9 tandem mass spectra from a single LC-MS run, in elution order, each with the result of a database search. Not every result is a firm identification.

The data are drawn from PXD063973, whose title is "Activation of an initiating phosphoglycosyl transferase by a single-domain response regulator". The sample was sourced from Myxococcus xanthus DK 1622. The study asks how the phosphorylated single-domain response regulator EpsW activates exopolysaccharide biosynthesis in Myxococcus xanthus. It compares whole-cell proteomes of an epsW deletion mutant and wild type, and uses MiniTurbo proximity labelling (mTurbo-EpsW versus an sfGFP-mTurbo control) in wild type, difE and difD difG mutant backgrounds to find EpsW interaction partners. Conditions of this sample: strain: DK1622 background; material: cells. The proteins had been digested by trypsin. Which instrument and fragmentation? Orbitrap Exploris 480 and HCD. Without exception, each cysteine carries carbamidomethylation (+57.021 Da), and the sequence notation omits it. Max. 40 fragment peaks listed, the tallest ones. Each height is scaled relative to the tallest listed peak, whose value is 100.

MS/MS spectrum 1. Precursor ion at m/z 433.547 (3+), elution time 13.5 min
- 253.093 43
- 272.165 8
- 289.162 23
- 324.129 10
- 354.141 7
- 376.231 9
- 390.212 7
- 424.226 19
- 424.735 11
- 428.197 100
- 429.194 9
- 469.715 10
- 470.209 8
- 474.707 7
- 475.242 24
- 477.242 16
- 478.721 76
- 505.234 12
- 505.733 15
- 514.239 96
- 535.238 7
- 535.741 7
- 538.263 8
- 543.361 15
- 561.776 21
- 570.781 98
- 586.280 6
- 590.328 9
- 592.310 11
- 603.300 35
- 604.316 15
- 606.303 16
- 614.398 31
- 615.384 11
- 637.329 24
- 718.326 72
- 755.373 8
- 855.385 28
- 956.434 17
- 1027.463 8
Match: SALATHDQWGGR
P(correct): 0.99
Next best: -
Protein match: General secretory system II protein E, N-terminal domain protein (MXAN_1090, Q1DDC3); Precursor neutral mass: 1297.619 Da
Matched peaks:
m/z 428.197: y7²⁺
m/z 570.781: y10²⁺
m/z 514.239: y9²⁺
m/z 478.721: y8²⁺
m/z 718.326: y6
m/z 253.093: internal HD
m/z 603.300: y5
m/z 855.385: y7
m/z 475.242: y4
m/z 289.162: y3
m/z 561.776: y10-H2O²⁺
m/z 956.434: y8
m/z 606.303: y11²⁺
m/z 505.733: y9-H2O²⁺ 13C
m/z 505.234: y9-H2O²⁺
m/z 469.715: y8-H2O²⁺
m/z 470.209: y8-NH3²⁺
m/z 1027.463: y9
m/z 354.141: internal THD

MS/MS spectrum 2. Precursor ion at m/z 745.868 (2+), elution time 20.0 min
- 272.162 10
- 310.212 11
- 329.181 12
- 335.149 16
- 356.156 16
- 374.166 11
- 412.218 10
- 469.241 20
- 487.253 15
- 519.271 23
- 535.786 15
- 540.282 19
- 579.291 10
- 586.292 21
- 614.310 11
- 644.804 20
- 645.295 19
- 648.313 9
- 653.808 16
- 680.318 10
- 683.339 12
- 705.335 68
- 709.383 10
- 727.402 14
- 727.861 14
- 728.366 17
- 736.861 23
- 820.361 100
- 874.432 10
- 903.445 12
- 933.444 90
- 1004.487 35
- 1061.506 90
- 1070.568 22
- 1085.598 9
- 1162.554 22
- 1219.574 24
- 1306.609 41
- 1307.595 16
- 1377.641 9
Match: FADSPVNDNSGLVR
P(correct): 0.90
Next best: -
Protein match: Uncharacterized protein (MXAN_5266, Q1D1Q5); Precursor neutral mass: 1489.721 Da
Matched peaks:
m/z 736.861: precursor-H2O²⁺
m/z 1070.568: y10
m/z 487.253: y9²⁺
m/z 535.786: y10²⁺
m/z 874.432: y8
m/z 579.291: y11²⁺

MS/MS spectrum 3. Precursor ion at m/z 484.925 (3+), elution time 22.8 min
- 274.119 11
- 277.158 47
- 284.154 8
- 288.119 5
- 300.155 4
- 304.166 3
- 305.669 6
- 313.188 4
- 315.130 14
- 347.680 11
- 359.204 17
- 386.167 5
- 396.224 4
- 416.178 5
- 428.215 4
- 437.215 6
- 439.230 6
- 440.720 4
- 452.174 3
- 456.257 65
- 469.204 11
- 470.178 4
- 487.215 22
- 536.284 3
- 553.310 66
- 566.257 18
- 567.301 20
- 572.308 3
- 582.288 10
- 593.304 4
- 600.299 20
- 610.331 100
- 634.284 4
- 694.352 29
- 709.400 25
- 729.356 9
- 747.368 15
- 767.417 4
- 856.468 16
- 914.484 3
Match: LADPAAFSIPASHR
P(correct): 0.90
Next best: -
Precursor neutral mass: 1451.753 Da
Matched peaks:
m/z 567.301: y5
m/z 284.154: y5²⁺
m/z 300.155: b3
m/z 767.417: y7
m/z 914.484: y8
Likely also present: TADQAIFVGPPPSR (3+), giving b3 288.119, y3 359.204, b4 416.178, y4 456.257, b5 487.215, y5 553.310, b6 600.299, y6 610.331, y7 709.400, b7 747.368, y8 856.468

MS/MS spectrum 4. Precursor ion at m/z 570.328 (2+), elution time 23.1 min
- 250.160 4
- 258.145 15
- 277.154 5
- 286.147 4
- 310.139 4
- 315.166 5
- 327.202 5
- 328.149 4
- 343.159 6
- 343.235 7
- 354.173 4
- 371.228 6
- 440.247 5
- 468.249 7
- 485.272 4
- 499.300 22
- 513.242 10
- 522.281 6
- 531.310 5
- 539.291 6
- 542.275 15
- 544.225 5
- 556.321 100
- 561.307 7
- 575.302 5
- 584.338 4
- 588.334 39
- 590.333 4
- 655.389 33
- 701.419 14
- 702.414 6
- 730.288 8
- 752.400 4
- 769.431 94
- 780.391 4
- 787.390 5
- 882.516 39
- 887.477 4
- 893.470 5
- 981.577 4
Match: ASVINVGPLNR
P(correct): 0.99
Next best: -
Protein match: Methyltransferase type 12 domain-containing protein (MXAN_4620, Q1D3I5); Precursor neutral mass: 1138.641 Da
Matched peaks:
m/z 556.321: y5
m/z 769.431: y7
m/z 882.516: y8
m/z 655.389: y6
m/z 499.300: y4
m/z 258.145: b3
m/z 343.235: a4
m/z 468.249: b5-NH3
m/z 539.291: y5-NH3
m/z 371.228: b4
m/z 327.202: internal VIN
m/z 584.338: b6
m/z 752.400: y7-NH3
m/z 485.272: b5
m/z 981.577: y9

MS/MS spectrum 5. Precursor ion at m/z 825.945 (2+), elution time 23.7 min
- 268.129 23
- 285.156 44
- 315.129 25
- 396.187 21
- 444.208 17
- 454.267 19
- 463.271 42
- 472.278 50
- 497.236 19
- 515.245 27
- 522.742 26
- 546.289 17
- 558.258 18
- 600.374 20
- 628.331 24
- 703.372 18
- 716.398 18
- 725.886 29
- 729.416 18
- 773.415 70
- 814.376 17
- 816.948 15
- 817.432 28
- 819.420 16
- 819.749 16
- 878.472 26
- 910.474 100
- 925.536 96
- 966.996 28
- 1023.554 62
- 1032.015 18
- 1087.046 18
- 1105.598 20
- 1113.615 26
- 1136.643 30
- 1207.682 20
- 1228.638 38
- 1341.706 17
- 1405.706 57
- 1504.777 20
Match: SLNEALLHGGIANDVK
P(correct): 0.99
Next best: -
Protein match: CTP synthase (pyrG, Q1DDB7); Precursor neutral mass: 1649.875 Da
Matched peaks:
m/z 910.474: y9
m/z 773.415: y8
m/z 1023.554: y10
m/z 1405.706: b14
m/z 1136.643: y11
m/z 725.886: y14²⁺
m/z 817.432: precursor-NH3²⁺
m/z 515.245: b5
m/z 878.472: b8
m/z 315.129: internal NEA
m/z 628.331: b6
m/z 1504.777: b15
m/z 1105.598: b11
m/z 1207.682: y12
m/z 497.236: b5-H2O
m/z 716.398: y7
m/z 546.289: y5
m/z 444.208: b4
m/z 816.948: precursor-H2O²⁺
Likely also present: QGVQEGSQFTALDSTPVEKPLDK (3+), giving b3 285.156, y4 472.278, y5 600.374, y6 729.416, y8 925.536, y10 1113.615, y11 1228.638

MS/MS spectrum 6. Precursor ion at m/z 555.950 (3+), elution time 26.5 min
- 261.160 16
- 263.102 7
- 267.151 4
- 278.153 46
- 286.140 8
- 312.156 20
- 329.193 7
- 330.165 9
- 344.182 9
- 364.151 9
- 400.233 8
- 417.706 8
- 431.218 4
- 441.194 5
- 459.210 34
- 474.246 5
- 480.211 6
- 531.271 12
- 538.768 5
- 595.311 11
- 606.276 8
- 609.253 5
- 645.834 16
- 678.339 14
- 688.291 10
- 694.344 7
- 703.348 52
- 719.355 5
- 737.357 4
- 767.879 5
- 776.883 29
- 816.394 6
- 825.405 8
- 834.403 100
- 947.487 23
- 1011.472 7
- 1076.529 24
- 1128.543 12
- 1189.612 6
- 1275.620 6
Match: LFDTLEIPKESDMK
P(correct): 0.99
Next best: -
Protein match: Uncharacterized protein (MXAN_5288, Q1D1N3); Precursor neutral mass: 1664.828 Da
Matched peaks:
m/z 834.403: y7
m/z 703.348: y12²⁺
m/z 278.153: y2
m/z 459.210: internal DTLE
m/z 776.883: y13²⁺
m/z 1076.529: y9
m/z 947.487: y8
m/z 312.156: internal DTL-H2O
m/z 645.834: y11²⁺
m/z 261.160: b2
m/z 595.311: y10²⁺
m/z 330.165: internal DTL
m/z 364.151: internal FDT
m/z 344.182: internal TLE
m/z 417.706: y7²⁺
m/z 694.344: y12-H2O²⁺
m/z 263.102: internal FD
m/z 816.394: y7-H2O
m/z 480.211: y4
m/z 1189.612: y10
m/z 609.253: y5
m/z 538.768: y9²⁺
m/z 767.879: y13-H2O²⁺
m/z 719.355: b6
m/z 474.246: y8²⁺
m/z 737.357: y6
Likely also present: VGEFFMAPGR (2+), giving b3 286.140, y3 329.193, y4 400.233, y5 531.271, y6 678.339, y7 825.405, y9 1011.472

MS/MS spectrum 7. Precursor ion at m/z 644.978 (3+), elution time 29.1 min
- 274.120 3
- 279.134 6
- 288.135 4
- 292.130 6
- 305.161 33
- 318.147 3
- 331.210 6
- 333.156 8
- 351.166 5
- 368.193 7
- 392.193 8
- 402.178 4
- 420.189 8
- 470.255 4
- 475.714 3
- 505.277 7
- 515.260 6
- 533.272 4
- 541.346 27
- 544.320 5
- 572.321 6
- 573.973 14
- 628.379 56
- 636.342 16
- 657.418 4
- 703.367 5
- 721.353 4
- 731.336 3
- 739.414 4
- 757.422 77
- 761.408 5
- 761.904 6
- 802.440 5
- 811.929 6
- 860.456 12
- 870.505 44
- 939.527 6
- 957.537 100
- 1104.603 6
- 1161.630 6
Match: ESGSIEQDADVVMFIHR
P(correct): 0.60
Next best: something else (confidence 0.40)
Precursor neutral mass: 1931.912 Da
Matched peaks:
m/z 572.321: y4
m/z 703.367: y5
m/z 802.440: y6
m/z 721.353: y12-H2O²⁺

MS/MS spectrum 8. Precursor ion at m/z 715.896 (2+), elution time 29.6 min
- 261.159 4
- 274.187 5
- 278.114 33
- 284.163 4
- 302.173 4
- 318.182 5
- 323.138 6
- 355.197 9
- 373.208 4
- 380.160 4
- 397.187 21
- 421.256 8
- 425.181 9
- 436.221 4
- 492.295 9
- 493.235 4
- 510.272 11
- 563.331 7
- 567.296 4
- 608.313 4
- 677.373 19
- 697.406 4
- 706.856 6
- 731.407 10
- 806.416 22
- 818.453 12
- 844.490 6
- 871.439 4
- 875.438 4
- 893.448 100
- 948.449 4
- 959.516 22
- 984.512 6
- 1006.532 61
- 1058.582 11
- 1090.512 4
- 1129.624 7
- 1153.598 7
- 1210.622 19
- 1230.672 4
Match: SLTAVDLSDVAIAR
P(correct): 0.90
Next best: -
Protein match: Conserved domain protein (MXAN_3931, Q1D5G2); Precursor neutral mass: 1429.777 Da
Matched peaks:
m/z 959.516: y9
m/z 1058.582: y10
m/z 731.407: y7
m/z 355.197: b4-H2O
m/z 1129.624: y11
m/z 844.490: y8
m/z 1230.672: y12
m/z 284.163: b3-H2O
m/z 373.208: b4
m/z 302.173: b3

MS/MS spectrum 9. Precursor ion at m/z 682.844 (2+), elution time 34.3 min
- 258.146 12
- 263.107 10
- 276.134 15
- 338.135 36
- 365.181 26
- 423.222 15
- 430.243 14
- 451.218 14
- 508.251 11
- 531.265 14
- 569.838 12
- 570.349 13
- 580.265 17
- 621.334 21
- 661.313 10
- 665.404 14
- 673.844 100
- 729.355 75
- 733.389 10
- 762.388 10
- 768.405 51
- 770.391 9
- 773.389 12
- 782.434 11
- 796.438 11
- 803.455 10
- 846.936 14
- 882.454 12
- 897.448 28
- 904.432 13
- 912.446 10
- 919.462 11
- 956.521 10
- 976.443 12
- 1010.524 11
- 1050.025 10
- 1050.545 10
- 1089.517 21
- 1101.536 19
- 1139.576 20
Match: QPELEFIFDAR
P(correct): 0.99
Next best: -
Protein match: Lipoprotein (MXAN_6367, Q1CYN2); Precursor neutral mass: 1363.673 Da
Matched peaks:
m/z 673.844: precursor-H2O²⁺
m/z 768.405: y6
m/z 338.135: b3-NH3
m/z 897.448: y7
m/z 621.334: y5
m/z 1139.576: y9
m/z 1101.536: b9-H2O
m/z 580.265: b5-NH3
m/z 451.218: b4-NH3
m/z 508.251: y4
m/z 1010.524: y8